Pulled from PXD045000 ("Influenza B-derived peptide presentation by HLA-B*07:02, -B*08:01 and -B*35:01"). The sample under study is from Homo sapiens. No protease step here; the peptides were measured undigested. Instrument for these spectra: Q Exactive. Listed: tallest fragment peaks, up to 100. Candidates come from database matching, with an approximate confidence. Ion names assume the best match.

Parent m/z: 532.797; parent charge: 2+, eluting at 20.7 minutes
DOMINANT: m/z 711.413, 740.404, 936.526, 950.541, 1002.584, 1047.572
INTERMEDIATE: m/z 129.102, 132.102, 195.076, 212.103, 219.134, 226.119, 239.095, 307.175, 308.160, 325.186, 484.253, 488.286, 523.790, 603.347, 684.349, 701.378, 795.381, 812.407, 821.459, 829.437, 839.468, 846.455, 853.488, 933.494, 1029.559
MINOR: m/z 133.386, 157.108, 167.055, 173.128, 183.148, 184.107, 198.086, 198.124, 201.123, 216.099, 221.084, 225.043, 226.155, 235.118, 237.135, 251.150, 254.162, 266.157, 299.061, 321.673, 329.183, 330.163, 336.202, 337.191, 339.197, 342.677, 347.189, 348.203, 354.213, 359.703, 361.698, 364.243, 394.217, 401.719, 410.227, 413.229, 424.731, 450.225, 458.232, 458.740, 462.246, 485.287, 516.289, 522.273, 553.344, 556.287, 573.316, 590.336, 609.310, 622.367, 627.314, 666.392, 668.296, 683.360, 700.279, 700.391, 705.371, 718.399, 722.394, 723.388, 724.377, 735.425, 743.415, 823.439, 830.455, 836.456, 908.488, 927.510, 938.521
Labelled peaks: 132.102 y1, 219.134 y2, 347.189 y3, 603.347 y5, 740.404 y6, 853.488 y7, 950.541 y8, 212.103 b2, 325.186 b3, 462.246 b4, 590.336 b5, 718.399 b6, 359.703 b6(2+), 846.455 b7, 933.494 b8, 201.123 y2-H2O, 329.183 y3-H2O, 330.163 y3-NH3, 722.394 y6-H2O, 361.698 y6-H2O(2+), 836.456 y7-NH3, 195.076 b2-NH3, 307.175 b3-H2O, 308.160 b3-NH3, 573.316 b5-NH3, 700.391 b6-H2O, 701.378 b6-NH3, 829.437 b7-NH3, 458.740 b8-NH3(2+), 184.107 a2, 523.790 p-H2O(2+), 198.086 int QS-H2O, 216.099 int QS, 251.150 int LH, 348.203 int PLH, 394.217 int HKQ
Ranked matches:
#1 NPLHKQQSL - 99%
Modified residues: none; Formula: C46H77N15O14; Calculated mass: 1063.5774 Da; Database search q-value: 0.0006; Source protein: TBC1 domain family member 22B (TBC1D22B, Q9NU19); Organism: Homo sapiens; Observed mass: 1063.579 Da; Residues whose order the peaks leave open: none
Probably co-isolated: KPQPRPQTL (2+), giving 226.155 b2, 354.213 b3, 711.413 y6, 839.468 y7, 936.526 y8